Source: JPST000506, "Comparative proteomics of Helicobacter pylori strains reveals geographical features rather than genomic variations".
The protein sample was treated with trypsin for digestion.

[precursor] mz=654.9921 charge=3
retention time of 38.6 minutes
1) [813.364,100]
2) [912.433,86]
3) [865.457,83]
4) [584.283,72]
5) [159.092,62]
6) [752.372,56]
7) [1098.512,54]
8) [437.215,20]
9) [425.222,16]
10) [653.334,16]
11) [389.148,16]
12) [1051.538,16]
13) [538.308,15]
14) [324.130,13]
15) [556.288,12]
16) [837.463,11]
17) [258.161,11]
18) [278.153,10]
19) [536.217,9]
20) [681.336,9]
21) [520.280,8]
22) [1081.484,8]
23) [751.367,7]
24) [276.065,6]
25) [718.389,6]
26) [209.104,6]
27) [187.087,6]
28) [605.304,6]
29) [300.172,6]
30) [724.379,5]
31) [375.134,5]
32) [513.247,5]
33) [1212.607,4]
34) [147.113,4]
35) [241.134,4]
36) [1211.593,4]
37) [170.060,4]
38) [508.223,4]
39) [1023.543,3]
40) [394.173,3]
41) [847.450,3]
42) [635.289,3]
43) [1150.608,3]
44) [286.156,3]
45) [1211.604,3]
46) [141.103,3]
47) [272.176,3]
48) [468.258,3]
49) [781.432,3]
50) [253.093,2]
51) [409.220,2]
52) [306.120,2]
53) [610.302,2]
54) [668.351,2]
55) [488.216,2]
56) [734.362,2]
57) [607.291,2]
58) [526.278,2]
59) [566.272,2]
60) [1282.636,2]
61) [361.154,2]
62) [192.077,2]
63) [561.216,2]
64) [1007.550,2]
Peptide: AHDLFPALWVC(+57.02)DLFMK
Est. probability: 99%
Also possible: n/a
Modified residues: carbamidomethylation on C11 | Chemical formula: C93H135N21O22S2 | Monoisotopic mass: 1961.9532 Da | Precursor mass error: +0.6 ppm | From protein: Ribonucleoside-diphosphate reductase subunit alpha (nrdA, Q9ZLF9) | Residues: 321-336 | Organism: Helicobacter pylori | Measured neutral mass: 1961.954 Da
Fragment ions:
y1	147.113
imm(W)	159.092
b2	209.104
int HD	253.093
int WV-CO	258.161
int LW-CO	272.176
int C(+57.02)D	276.065
y2	278.153
int WV	286.156
int LW	300.172
b3-H2O	306.120
b3	324.130
int VC(+57.02)D	375.134
int C(+57.02)DL	389.148
a4	409.220
y3	425.222
b4	437.215
int PALW	468.258
int VC(+57.02)DL	488.216
int HDLF	513.247
int C(+57.02)DLF	536.217
y4	538.308
a5	556.288
int WVC(+57.02)D	561.216
b5-H2O	566.272
b5	584.283
y5	653.334
b6	681.336
a7	724.379
b7-H2O	734.362
b7	752.372
y6	813.364
a8	837.463
b8-H2O	847.450
b8	865.457
y7	912.433
a9	1023.543
b9	1051.538
y8-NH3	1081.484
y8	1098.512
b10	1150.608
y9	1211.593
y10	1282.636